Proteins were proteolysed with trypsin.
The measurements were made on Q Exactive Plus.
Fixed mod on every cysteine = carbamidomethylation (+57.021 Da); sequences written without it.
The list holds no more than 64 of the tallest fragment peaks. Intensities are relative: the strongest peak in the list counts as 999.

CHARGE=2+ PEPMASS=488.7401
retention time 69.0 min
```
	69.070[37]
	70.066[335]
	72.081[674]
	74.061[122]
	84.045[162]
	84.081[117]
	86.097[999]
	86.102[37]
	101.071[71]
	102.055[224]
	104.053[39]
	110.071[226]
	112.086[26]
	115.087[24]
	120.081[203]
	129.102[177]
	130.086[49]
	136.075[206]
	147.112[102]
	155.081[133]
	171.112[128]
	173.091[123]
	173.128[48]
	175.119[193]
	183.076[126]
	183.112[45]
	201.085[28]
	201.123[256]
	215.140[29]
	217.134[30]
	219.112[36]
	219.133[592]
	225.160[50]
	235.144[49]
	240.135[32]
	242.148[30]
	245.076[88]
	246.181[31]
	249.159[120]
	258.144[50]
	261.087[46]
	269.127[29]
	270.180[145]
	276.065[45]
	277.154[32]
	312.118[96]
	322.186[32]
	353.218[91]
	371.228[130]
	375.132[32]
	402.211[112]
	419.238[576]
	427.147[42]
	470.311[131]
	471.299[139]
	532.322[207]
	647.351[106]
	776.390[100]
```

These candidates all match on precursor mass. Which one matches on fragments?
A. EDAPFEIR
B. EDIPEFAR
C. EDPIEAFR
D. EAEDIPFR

Which one? D, EAEDIPFR. For the b and y ions, the match counts are 2 for A, 2 for B, 3 for C and 7 for D.

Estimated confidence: 0.99
Assigned peaks:
immonium P	70.066
immonium E-H2O	84.045
immonium L/I	86.097
a1+	102.055
immonium R-NH3	112.086
immonium F	120.081
a2+	173.091
y1+	175.119
b2-H2O+	183.076
b2+	201.085
internal ED	245.076
b3-H2O+	312.118
y2+	322.186
y3-NH3+	402.211
y3+	419.238
b4-H2O+	427.147
y4+	532.322
y5+	647.351
y6+	776.390